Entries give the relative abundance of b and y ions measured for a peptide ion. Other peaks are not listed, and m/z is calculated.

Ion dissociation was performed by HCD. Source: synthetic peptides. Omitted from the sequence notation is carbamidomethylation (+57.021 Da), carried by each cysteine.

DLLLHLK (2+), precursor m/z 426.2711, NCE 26
147.113 / 7% [y1]
229.118 / 47% [b2]
260.197 / 14% [y2]
312.216 / 9% [y5(2+)]
342.202 / 11% [b3]
368.758 / 16% [y6(2+)]
397.256 / 24% [y3]
510.340 / 61% [y4]
592.345 / 6% [b5]
623.424 / 100% [y5]
705.429 / 3% [b6]
736.508 / 3% [y6]

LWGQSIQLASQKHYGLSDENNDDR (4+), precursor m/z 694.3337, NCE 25
175.119 / 4% [y1]
290.146 / 11% [y2]
300.171 / 40% [b2]
317.133 / 1% [y5(2+)]
357.192 / 2% [b3]
405.173 / 1% [y3]
439.168 / 1% [y7(2+)]
482.684 / 1% [y8(2+)]
485.251 / 1% [b4]
493.269 / 1% [b13(3+)]
519.216 / 3% [y4]
539.226 / 1% [y9(2+)]
547.623 / 1% [b14(3+)]
566.630 / 1% [b15(3+)]
572.283 / 2% [b5]
593.263 / 1% [y15(3+)]
604.325 / 1% [b16(3+)]
616.942 / 1% [y16(3+)]
633.259 / 4% [y5]
649.268 / 2% [y11(2+)]
654.636 / 1% [y17(3+)]
671.678 / 1% [b18(3+)]
685.367 / 3% [b6]
697.323 / 2% [y18(3+)]
714.692 / 1% [b19(3+)]
717.798 / 1% [y12(2+)]
735.017 / 2% [y19(3+)]
739.399 / 1% [b13(2+)]
762.301 / 3% [y6]
764.028 / 7% [y20(3+)]
781.845 / 1% [y13(2+)]
806.714 / 4% [y21(3+)]
813.425 / 2% [b7]
825.721 / 100% [y22(3+)]
845.874 / 1% [y14(2+)]
849.442 / 1% [b15(2+)]
877.328 / 2% [y7]
887.748 / 19% [y23(3+)]
889.390 / 6% [y15(2+)]
905.984 / 1% [b16(2+)]
924.909 / 6% [y16(2+)]
964.360 / 4% [y8]
981.451 / 5% [y17(2+)]
1045.480 / 5% [y18(2+)]
1071.534 / 1% [b19(2+)]
1077.444 / 1% [y9]
1102.022 / 1% [y19(2+)]
1134.466 / 3% [y10]
1145.538 / 4% [y20(2+)]
1297.529 / 1% [y11]
1434.588 / 1% [y12]

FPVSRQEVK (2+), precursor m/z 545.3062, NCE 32
147.113 / 18% [y1]
245.128 / 12% [b2]
246.181 / 21% [y2]
344.197 / 2% [b3]
358.198 / 1% [b6(2+)]
373.711 / 1% [y6(2+)]
375.224 / 1% [y3]
422.719 / 9% [b7(2+)]
423.246 / 4% [y7(2+)]
431.229 / 1% [b4]
471.772 / 100% [y8(2+)]
503.282 / 1% [y4]
587.330 / 2% [b5]
659.383 / 2% [y5]
715.389 / 1% [b6]
746.416 / 19% [y6]
844.431 / 28% [b7]
845.484 / 33% [y7]
942.537 / 14% [y8]
943.500 / 17% [b8]

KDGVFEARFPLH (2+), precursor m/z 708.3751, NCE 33
156.077 / 100% [y1]
244.129 / 19% [b2]
269.161 / 4% [y2]
301.151 / 5% [b3]
366.214 / 14% [y3]
400.219 / 5% [b4]
452.238 / 2% [b8(2+)]
508.769 / 3% [y8(2+)]
513.282 / 6% [y4]
525.772 / 2% [b9(2+)]
547.287 / 2% [b5]
558.303 / 1% [y9(2+)]
574.298 / 3% [b10(2+)]
586.814 / 6% [y10(2+)]
630.840 / 4% [b11(2+)]
644.328 / 3% [y11(2+)]
669.383 / 6% [y5]
676.330 / 2% [b6]
740.420 / 20% [y6]
747.367 / 1% [b7]
869.463 / 14% [y7]
903.468 / 4% [b8]
1016.531 / 33% [y8]
1050.537 / 3% [b9]
1115.600 / 4% [y9]
1147.589 / 1% [b10]
1172.621 / 15% [y10]
1260.674 / 10% [b11]
1287.648 / 13% [y11]

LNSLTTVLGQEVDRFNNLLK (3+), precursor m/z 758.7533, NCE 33
147.113 / 48% [y1]
187.144 / 6% [y3(2+)]
228.134 / 68% [b2]
244.166 / 8% [y4(2+)]
260.197 / 37% [y2]
315.166 / 46% [b3]
373.281 / 7% [y3]
428.250 / 9% [b4]
716.881 / 48% [y12(2+)]
773.423 / 71% [y13(2+)]
822.957 / 13% [y14(2+)]
873.481 / 52% [y15(2+)]
924.005 / 100% [y16(2+)]
980.547 / 25% [y17(2+)]
1024.063 / 49% [y18(2+)]
1081.084 / 12% [y19(2+)]

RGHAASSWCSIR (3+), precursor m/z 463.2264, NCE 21
175.119 / 9% [y1]
211.617 / 48% [b4(2+)]
247.135 / 70% [b5(2+)]
268.136 / 11% [y4(2+)]
290.651 / 44% [b6(2+)]
334.167 / 20% [b7(2+)]
351.189 / 38% [b3]
361.176 / 29% [y5(2+)]
375.235 / 27% [y3]
404.692 / 11% [y6(2+)]
422.226 / 20% [b4]
427.207 / 28% [b8(2+)]
493.263 / 10% [b5]
507.222 / 7% [b9(2+)]
535.266 / 100% [y4]
580.295 / 25% [b6]
667.327 / 47% [b7]
721.345 / 76% [y5]
808.377 / 40% [y6]
895.409 / 72% [y7]
966.446 / 9% [y8]

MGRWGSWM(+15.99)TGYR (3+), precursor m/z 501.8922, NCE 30
173.089 / 2% [b3(2+)]
175.119 / 18% [y1]
338.182 / 10% [y2]
345.170 / 6% [b3]
395.204 / 47% [y3]
415.187 / 3% [y6(2+)]
431.195 / 6% [b7(2+)]
496.251 / 100% [y4]
504.713 / 3% [b8(2+)]
531.250 / 3% [b4]
588.271 / 10% [b5]
643.287 / 39% [y5]
658.304 / 4% [y10(2+)]
675.303 / 34% [b6]
686.814 / 43% [y11(2+)]
861.382 / 25% [b7]
1008.418 / 2% [b8]

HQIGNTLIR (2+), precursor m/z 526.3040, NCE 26
175.119 / 12% [y1]
266.125 / 68% [b2]
288.203 / 4% [y2]
379.209 / 14% [b3]
457.775 / 9% [y8(2+)]
673.399 / 40% [y6]
786.483 / 100% [y7]
877.489 / 7% [b8]
914.542 / 46% [y8]

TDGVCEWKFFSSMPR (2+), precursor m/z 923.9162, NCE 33
175.119 / 16% [y1]
217.082 / 16% [b2]
272.172 / 24% [y2]
274.103 / 42% [b3]
373.172 / 16% [b4]
490.244 / 19% [y4]
577.276 / 18% [y5]
662.245 / 8% [b6]
724.345 / 42% [y6]
737.834 / 24% [y11(2+)]
815.879 / 39% [y13(2+)]
871.413 / 100% [y7]
873.392 / 15% [y14(2+)]
999.508 / 76% [y8]
1185.587 / 59% [y9]
1314.630 / 29% [y10]
1474.661 / 50% [y11]